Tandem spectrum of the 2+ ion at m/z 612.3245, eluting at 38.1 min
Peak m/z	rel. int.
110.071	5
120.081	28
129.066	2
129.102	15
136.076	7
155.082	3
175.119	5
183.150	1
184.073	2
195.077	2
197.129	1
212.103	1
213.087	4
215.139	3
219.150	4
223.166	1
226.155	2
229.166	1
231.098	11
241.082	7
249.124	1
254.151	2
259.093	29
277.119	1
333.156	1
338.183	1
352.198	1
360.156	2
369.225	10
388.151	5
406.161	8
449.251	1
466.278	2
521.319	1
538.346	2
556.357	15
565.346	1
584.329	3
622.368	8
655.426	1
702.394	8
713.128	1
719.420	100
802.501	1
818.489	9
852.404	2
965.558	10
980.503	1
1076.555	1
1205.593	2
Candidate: EEFVPGVKRY
Estimated probability: 99%
Formula: C57H86N14O16; Theoretical neutral mass: 1222.6346 Da; Error: -0.1 ppm; Explained intensity: 73%; Backbone bonds with an ion: 7 of 9; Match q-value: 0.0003; Species: Homo sapiens; Observed mass: 1222.634 Da; Stretches of unproven order: R9-Y10
Labelled peaks:
- y6, 719.42
- b2, 259.09
- imm F, 120.08
- a2, 231.10
- y8, 965.56
- y7, 818.49
- y6-NH3, 702.39
- y5, 622.37
- b3, 406.16
- b2-H2O, 241.08
- imm Y, 136.08
- b3-H2O, 388.15
- PG internal, 155.08
- VPG internal, 254.15
- PGVKR internal, 538.35
- y3, 466.28
- VP internal, 197.13
- y3-NH3, 449.25
- EF-CO internal, 249.12
- y2, 338.18
- EF internal, 277.12
- y4, 565.35

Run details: The sample under study is from Homo sapiens. Recorded for this sample: material: lung tumor tissue; clinical group: non-small cell lung carcinoma; extract: MHC class I immunoprecipitation (W6/32), eluted peptides. Note that the peptides were measured with no protease digestion. The mass spectrometer used for acquisition was orbitrap.